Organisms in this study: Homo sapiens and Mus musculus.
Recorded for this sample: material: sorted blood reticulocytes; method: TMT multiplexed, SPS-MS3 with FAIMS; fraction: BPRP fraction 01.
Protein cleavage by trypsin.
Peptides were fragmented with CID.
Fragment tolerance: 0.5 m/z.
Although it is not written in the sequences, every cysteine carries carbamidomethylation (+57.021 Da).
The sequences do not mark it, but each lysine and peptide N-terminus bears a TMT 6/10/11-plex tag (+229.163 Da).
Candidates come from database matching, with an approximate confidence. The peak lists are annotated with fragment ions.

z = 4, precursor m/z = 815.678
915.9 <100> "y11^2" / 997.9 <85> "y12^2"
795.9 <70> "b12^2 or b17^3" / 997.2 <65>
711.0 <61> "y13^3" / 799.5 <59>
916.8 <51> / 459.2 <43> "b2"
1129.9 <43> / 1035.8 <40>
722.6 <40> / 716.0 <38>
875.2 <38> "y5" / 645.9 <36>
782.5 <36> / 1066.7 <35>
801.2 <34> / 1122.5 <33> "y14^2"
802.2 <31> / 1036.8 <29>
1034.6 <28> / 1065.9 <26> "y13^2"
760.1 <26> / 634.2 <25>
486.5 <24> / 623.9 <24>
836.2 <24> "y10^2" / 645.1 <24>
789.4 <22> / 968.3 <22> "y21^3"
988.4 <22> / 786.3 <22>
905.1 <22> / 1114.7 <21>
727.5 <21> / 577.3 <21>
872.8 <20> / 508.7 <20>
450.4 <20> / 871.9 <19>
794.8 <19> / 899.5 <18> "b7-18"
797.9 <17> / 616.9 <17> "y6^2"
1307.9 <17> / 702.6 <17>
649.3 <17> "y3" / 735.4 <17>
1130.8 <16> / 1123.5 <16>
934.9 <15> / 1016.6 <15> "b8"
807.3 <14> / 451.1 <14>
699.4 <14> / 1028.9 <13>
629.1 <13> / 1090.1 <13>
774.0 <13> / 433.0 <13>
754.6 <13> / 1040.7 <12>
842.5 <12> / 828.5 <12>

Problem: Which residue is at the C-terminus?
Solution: Residue: lysine (K).

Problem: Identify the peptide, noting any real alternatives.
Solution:
1. QTSVGNTVLHYCSMYGKPECLK (high, 99%)

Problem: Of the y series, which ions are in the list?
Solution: y3, y5, y6, y10, y11, y12, y13, y14 and y21.